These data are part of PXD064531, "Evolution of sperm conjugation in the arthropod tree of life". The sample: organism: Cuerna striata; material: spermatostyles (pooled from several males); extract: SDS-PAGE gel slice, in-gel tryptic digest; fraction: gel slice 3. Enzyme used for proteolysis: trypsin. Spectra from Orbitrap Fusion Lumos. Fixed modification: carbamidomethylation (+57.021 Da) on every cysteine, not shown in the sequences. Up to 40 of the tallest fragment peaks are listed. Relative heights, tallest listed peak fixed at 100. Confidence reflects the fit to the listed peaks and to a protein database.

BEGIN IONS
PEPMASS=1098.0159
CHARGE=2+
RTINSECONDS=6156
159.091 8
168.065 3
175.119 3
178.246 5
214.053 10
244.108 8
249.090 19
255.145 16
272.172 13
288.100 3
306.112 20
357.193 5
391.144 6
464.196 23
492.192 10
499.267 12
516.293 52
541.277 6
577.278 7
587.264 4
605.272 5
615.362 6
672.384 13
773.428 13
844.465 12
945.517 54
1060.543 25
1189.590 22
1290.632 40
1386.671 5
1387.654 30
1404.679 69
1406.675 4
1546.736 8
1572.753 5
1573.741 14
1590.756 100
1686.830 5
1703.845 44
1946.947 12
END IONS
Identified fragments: {"159.091": "Imm-W", "175.119": "y1", "244.108": "int(GW)", "249.090": "b2", "255.145": "y2-17", "272.172": "y2", "288.100": "b3-18", "306.112": "b3", "357.193": "int(GWL)", "391.144": "int(M[Oxidation]GW)", "464.196": "a4", "492.192": "b4", "499.267": "y4-17", "516.293": "y4", "541.277": "b5-64", "577.278": "a5", "587.264": "b5-18", "605.272": "b5", "615.362": "y5", "672.384": "y6", "773.428": "y7", "844.465": "y8", "945.517": "y9", "1060.543": "y10", "1189.590": "y11", "1290.632": "y12", "1386.671": "y13-18", "1387.654": "y13-17", "1404.679": "y13", "1572.753": "y14-18", "1573.741": "y14-17", "1590.756": "y14", "1703.845": "y15", "1946.947": "y17"}
Candidates, best first:
- TM[Oxidation]GWLWNTEDTATGVPFPR | 99%
Mods: oxidation on M2; Formula: C99H143N25O30S; Calculated monoisotopic mass: 2194.0153 Da; Mass error: +0.9 ppm; Explained intensity: 95%; Cleavages seen: 16 of 18; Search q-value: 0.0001; Protein match: DUF4776 domain-containing protein (g.10881, A0A1B6GNJ3); Neutral mass: 2194.017 Da; Order not fixed by the main ion series: T1-M2, P16-F17